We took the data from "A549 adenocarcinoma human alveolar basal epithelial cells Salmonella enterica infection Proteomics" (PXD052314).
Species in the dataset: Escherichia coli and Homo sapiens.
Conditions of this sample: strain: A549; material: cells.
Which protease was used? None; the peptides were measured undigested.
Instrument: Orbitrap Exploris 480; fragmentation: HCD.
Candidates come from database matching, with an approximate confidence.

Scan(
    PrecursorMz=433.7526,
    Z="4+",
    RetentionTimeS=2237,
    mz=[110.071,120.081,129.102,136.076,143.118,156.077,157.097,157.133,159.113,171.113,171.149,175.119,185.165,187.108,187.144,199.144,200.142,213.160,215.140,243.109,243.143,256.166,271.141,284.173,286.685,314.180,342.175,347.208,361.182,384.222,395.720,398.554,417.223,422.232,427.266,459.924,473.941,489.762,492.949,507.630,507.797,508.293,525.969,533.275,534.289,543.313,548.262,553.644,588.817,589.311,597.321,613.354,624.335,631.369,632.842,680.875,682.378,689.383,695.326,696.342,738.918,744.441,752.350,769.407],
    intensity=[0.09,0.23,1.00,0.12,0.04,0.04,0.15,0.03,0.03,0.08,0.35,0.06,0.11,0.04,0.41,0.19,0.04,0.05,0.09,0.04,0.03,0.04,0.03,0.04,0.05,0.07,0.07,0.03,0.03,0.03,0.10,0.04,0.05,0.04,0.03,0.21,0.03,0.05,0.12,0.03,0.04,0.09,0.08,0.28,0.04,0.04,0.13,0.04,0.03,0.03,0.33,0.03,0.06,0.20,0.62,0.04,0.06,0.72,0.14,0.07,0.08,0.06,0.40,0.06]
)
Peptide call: GVVVLAKSYNEQRIR - 99%
Modified residues: none
Monoisotopic mass: 1730.9792 Da
Precursor mass error: +1.2 ppm
Bond coverage: 9 of 14
Measured neutral mass: 1730.981 Da
Marked peaks: a2 at 129.10, y11^2 at 689.38, y10^2 at 632.84, internal VV-28 at 171.15, y9^2 at 597.32, y8^2 at 533.28, y11^3 at 459.92, internal VV at 199.14, b2 at 157.10, y12^3 at 492.95, Y immonium at 136.08, internal VL-28 at 185.17, y12^2 at 738.92, y13^3 at 525.97, y10-17^2 at 624.34, y1 at 175.12, y4^2 at 286.69, internal VL at 213.16, y7^2 at 489.76, y9^3 at 398.55, y11-17^2 at 680.88, b3 at 256.17, internal AK at 200.14, y10^3 at 422.23, y9-17^2 at 588.82